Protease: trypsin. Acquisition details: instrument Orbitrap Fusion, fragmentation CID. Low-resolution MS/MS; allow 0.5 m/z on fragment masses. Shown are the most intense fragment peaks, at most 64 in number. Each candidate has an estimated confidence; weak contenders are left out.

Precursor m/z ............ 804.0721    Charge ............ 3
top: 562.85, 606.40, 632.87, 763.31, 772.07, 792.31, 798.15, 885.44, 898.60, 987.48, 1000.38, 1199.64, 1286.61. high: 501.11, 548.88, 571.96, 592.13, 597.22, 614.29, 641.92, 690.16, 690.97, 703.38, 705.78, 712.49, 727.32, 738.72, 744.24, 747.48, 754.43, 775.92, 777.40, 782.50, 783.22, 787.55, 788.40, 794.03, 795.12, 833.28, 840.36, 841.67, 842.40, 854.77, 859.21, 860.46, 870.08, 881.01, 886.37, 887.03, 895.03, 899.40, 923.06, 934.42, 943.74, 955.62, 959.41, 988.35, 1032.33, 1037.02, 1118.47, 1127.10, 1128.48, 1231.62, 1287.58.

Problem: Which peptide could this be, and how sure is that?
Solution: (+229.16)-VYSGFGFHSAQDSALLYYR
Match probability: 0.99
Other possibilities: none close

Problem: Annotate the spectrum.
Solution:
m/z 501.11: y3
m/z 614.29: y4
m/z 727.32: y5
m/z 885.44: y7
m/z 1000.38: y8
m/z 1128.48: y9
m/z 1199.64: y10
m/z 1286.61: y11
m/z 712.49: y12++
m/z 840.36: b6
m/z 987.48: b7
m/z 562.85: b8++
m/z 606.40: b9++
m/z 641.92: b10++
m/z 705.78: b11++
m/z 763.31: b12++
m/z 842.40: b14++
m/z 955.62: b16++
m/z 1037.02: b17++
m/z 1118.47: b18++
m/z 632.87: b10-H2O++
m/z 754.43: b12-H2O++
m/z 597.22: y4-NH3 or b9-H2O++
m/z 798.15: precursor-H2O+++
m/z 886.37: y7 13C
m/z 988.35: b7 13C
m/z 1287.58: y11 13C